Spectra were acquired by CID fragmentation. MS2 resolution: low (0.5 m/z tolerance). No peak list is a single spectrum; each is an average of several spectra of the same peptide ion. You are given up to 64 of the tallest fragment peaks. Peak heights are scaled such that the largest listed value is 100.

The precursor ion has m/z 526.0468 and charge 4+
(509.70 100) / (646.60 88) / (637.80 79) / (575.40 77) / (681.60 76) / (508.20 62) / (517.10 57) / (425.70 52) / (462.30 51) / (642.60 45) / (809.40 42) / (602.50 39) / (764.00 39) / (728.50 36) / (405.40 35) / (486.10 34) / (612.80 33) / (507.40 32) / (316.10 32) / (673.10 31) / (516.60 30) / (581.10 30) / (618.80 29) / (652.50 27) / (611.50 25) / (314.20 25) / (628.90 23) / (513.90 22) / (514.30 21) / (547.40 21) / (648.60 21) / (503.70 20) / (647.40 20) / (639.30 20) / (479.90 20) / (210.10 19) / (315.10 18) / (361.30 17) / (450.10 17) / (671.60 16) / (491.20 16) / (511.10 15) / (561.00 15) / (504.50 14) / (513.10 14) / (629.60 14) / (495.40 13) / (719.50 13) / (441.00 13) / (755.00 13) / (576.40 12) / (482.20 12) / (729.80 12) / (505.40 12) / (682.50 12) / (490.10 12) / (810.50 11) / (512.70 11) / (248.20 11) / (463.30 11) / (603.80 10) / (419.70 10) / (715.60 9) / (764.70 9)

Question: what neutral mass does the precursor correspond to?
In daltons, 2100.158, from (m/z − 1.00728) × 4.

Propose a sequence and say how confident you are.
ASAGLLGAHASAITAYALTLTK (high, 99%)

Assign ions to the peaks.
248.20 = y2, 361.30 = y3, 405.40 = y7++, 462.30 = y4, 463.30 = y4 iso1, 495.40 = b6-H2O or b12-H2O++, 561.00 = b13++, 575.40 = y5, 576.40 = y5 iso1, 611.50 = b14++, 646.60 = y6, 647.40 = y6 iso1, 728.50 = b16++, 764.00 = b17++, 809.40 = y7, 810.50 = y7 iso1

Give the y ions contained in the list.
y2, y3, y4, y5, y6 and y7.

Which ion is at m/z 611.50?
The annotation at m/z 611.50 is b14++, which stands for the first 14 residues (ASAGLLGAHASAIT), charge 2+.

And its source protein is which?
Complement C4 (C4, P08649), residues 1178 to 1199.